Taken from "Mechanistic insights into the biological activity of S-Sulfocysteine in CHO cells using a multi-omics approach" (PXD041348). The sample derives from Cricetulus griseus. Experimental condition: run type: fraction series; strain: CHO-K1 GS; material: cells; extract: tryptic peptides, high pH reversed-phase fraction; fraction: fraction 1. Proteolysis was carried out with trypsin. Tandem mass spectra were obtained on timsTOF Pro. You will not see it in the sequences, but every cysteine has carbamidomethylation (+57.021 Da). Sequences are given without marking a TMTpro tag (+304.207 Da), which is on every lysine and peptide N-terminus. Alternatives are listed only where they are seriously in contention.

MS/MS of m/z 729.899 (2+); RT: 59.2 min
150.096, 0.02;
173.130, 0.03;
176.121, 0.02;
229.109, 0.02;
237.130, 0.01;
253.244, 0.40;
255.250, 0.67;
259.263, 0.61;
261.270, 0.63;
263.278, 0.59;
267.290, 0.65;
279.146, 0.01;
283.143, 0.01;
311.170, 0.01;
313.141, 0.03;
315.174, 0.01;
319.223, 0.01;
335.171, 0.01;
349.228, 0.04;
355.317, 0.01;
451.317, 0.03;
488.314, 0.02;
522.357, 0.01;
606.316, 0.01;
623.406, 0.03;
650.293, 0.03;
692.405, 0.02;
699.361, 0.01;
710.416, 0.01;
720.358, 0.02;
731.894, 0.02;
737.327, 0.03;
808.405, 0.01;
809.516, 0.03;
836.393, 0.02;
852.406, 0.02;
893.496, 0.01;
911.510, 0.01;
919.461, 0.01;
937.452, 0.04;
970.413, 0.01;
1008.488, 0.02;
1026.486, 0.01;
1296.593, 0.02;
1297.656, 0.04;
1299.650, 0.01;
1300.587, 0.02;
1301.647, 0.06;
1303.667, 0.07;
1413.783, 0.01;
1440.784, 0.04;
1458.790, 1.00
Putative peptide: DDDSVTAK
ID confidence: high, 90%
Chemical formula: C49[13C]14H105N11[15N]4O23 | Matched intensity: 23% | Bond coverage: 5 of 7 | Observed mass: 1457.783 Da | Order not shown by the fragments: D1-D3
Peak assignments:
m/z 451.317: y1 +K
m/z 522.357: y2 +A
m/z 623.406: y3 +T
m/z 809.516: y5 +SV
m/z 650.293: b3 +DDD
m/z 737.327: b4 +S
m/z 836.393: b5 +V
m/z 937.452: b6 +T
m/z 1008.488: b7 +A
m/z 808.405: a5
m/z 1458.790: precursor